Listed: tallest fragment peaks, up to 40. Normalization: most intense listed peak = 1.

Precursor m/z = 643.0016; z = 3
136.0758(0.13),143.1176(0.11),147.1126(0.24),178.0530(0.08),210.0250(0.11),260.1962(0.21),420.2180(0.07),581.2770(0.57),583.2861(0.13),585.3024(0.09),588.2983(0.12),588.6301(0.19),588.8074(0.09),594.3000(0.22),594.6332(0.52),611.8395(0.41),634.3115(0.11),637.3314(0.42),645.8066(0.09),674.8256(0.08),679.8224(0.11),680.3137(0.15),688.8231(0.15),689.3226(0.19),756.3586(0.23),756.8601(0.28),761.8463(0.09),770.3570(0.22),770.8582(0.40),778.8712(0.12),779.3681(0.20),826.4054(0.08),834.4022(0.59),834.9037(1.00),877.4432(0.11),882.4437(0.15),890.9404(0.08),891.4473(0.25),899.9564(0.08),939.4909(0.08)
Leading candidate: no peptide assigned
Precursor neutral mass: 1925.983 Da

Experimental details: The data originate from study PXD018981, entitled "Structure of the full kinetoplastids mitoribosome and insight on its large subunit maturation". Species listed for the study: Leishmania tarentolae and Trypanosoma cruzi cruzi. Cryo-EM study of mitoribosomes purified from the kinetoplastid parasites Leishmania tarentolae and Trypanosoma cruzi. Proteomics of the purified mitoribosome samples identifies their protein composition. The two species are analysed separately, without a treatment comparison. Data acquired on Q Exactive.